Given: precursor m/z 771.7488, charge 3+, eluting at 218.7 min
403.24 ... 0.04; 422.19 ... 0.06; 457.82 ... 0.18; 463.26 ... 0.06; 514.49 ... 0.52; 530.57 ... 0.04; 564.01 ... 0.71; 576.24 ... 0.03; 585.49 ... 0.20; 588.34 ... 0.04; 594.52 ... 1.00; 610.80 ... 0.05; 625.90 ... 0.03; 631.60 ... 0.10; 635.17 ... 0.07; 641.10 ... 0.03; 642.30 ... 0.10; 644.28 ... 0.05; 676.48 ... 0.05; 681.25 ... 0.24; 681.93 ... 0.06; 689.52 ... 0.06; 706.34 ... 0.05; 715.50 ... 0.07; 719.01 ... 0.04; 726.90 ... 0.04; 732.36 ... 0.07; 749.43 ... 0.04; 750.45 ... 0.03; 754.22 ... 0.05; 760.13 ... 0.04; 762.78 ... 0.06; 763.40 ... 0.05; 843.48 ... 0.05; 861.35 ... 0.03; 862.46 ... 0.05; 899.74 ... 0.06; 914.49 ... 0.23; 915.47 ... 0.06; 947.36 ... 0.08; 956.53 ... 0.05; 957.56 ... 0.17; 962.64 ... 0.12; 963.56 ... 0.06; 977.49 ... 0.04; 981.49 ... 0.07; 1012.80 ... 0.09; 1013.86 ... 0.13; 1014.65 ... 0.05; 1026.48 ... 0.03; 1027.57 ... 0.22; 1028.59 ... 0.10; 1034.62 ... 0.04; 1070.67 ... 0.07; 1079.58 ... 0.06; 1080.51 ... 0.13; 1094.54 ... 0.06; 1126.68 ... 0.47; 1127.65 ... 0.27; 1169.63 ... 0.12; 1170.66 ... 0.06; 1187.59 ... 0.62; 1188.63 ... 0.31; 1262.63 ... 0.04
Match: (tmt)-LLEEEALVPGATEDTLLDR, 0.99
Modified residues: a TMT 6/10/11-plex tag on the N-terminus
Molecular formula: C98[13C]4H170N23[15N]O36
Calculated monoisotopic mass: 2312.2314 Da
Share of listed intensity explained: 66%
Bonds covered: 9 of 18
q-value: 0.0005
Source protein: Unconventional myosin-XVIIIa (Myo18a, D3ZFD0)
Species: Rattus norvegicus
Termini: one end was not made by the enzyme
Annotation: y(11)^2+ 594.52, b(8)^2+ 564.01, y(11) 1187.59, b(7)^2+ 514.49, b(8) 1126.68, y(11) iso1 1188.63, b(8) iso1 1127.65, b(6) 914.49, b(7) 1027.57, b(3) or y(11)-18^2+ 585.49, b(6)^2+ 457.82, y(8) 962.64, b(7) iso1 1028.59, b(17)^2+ 1012.80, y(6) 732.36, b(6) iso1 915.47, y(8) iso1 963.56, b(5) 843.48, b(11)^2+ 676.48, y(3) 403.24, y(7) 861.35

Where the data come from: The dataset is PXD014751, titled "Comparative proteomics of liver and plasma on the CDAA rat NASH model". The sample was taken from Rattus norvegicus. The sample: strain: Han Wistar (RjHan:WI); time: 12 weeks on diet; diet: CDAA and CSAA animals mixed in one TMT plex. The proteins underwent trypsin digestion. Precursors were fragmented using CID; instrument: Orbitrap Fusion Lumos. Expect fragment mass errors of up to 0.5 m/z.